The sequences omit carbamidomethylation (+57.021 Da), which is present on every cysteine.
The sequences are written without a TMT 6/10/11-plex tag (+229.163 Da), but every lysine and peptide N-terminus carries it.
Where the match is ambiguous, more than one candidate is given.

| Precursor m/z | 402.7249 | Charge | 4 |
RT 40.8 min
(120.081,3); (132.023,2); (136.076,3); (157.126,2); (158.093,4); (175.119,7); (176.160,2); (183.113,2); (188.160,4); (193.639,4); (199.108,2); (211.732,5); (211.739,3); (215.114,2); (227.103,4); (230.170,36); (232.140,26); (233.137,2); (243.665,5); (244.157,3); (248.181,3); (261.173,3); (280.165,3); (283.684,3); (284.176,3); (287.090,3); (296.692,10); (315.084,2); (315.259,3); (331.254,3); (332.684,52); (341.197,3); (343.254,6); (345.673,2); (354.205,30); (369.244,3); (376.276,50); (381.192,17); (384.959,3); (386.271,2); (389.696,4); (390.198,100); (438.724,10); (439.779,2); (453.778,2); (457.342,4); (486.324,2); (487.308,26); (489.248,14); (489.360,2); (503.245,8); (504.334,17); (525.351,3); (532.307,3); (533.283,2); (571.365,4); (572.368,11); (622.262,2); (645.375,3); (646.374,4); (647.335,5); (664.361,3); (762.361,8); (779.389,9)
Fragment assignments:
136.08: immonium Y
193.64: b1++
199.11: internal PE-CO
227.10: internal PE
230.17: cleaved tag
244.16: y2-NH3++
332.68: b3++
376.28: y1
381.19: b4-H2O++
386.27: b1
390.20: b4++
438.72: b5++
486.32: y2-H2O
487.31: y2-NH3
503.25: b6++
504.33: y2
532.31: b2-NH3
647.34: b3-NH3
664.36: b3
762.36: b4-NH3
779.39: b4
Match: RYDDPEVQK
Confidence in the match: 99%
Modified residues: only the fixed ones | Calculated mass: 1606.8721 Da | Explained intensity: 63% | Bond coverage: 7 of 8 | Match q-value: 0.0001 | From protein: Stress-70 protein, mitochondrial (Hspa9, P38647) | Position in protein: 127-135 | Residues the ladder does not order: Y2-D3

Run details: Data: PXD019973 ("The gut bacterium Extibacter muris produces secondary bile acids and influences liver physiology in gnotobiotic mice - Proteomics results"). The sample comes from Mus musculus. Sample details: material: liver. The peptides result from digestion with trypsin. Instrument of acquisition: Q Exactive HF.